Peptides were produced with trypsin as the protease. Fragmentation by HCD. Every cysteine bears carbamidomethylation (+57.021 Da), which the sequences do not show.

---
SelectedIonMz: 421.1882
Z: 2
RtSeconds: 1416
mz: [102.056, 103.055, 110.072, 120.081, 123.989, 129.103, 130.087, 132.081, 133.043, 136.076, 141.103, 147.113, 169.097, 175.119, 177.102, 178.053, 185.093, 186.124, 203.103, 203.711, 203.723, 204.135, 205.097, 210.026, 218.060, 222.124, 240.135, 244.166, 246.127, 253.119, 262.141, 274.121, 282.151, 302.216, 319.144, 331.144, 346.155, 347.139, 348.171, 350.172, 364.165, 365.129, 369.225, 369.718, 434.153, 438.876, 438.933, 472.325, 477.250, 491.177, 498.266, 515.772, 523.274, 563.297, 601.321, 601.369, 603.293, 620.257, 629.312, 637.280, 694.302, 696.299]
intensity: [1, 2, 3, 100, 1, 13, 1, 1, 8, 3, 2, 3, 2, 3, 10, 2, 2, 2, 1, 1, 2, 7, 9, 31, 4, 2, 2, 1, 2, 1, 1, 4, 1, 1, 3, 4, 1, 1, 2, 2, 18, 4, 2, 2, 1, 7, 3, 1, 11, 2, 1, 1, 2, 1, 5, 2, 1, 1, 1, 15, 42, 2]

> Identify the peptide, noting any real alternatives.
1) FGCLCGK	firm

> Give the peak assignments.
120.081 imm. F | 129.103 y(1)-18 | 130.087 y(1)-17 | 133.043 imm. C(cam) | 147.113 y(1) | 177.102 a(2) | 186.124 y(2)-18 | 204.135 y(2) | 205.097 b(2) | 218.060 int(GC) | 246.127 int(CL-28) | 274.121 int(CL) | 319.144 y(5)(2+) | 331.144 int(GCL) | 346.155 y(3)-18 | 347.139 y(3)-17 | 364.165 y(3) | 365.129 b(3) | 434.153 int(CLC) | 477.250 y(4) | 491.177 int(GCLC) | 620.257 y(5)-17 | 637.280 y(5) | 694.302 y(6)

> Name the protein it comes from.
Zinc finger and BTB domain-containing protein 9 (ZBTB9, Q96C00), residues 384 to 390.

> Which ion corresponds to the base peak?
m/z 120.081 is assigned as imm. F, that is, the immonium ion of phenylalanine.

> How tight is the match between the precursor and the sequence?
Using the theoretical m/z of 421.1884, one obtains an error of -0.5 ppm.

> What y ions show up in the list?
y1, y2, y3, y4, y5 and y6.